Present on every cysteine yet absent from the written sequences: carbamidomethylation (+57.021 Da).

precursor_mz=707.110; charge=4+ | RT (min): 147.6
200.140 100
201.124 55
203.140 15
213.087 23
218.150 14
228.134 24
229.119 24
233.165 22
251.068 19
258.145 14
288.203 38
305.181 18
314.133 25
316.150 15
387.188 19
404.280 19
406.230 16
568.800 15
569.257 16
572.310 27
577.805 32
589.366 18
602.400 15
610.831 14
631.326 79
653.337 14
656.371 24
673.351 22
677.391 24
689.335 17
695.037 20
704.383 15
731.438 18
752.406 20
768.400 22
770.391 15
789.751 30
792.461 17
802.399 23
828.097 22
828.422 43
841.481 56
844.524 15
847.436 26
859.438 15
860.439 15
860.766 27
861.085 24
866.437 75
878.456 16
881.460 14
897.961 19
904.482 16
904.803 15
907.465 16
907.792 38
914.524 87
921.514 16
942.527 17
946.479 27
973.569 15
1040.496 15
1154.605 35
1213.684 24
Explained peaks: a2 at 200.140, y2-17 at 201.124, y2 at 218.150, b2 at 228.134, y3 at 305.181, y4 at 406.230, y17(3+) at 656.371, y7 at 677.391, y21(3+) at 789.751, y22(3+) at 828.097, y15(2+) at 841.481, y23(3+) at 866.437, y9-17 at 904.482, y9 at 921.514
ID: NLDDGIDDERLRKEFSPFGTITSAK picked at isotope +1
Confidence: 0.85
Lower-ranked matches: N[Deamidated]LDDGIDDERLRKEFSPFGTITSAK (confidence 0.05)
The 1 Da shift has two readings: isotope or deamidation.
Modifications: none | Theoretical neutral mass: 2823.4039 Da | Share of listed intensity explained: 30% | Species: Homo sapiens | Observed mass: 2824.411 Da (M+1 peak) | Residues the ladder does not order: N1-L2, G5-D8, E9-R10, L11-S16, P17-F18, G19-I21, A24-K25

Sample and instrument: The sample was sourced from Homo sapiens. The sample: material: colon mucosa biopsy (sigmoid); clinical group: ulcerative colitis (non-inflamed tissue); method: nanoLC C18, Q Exactive Plus, positive DDA, label-free. The protease used was trypsin. The spectra were recorded with HCD fragmentation.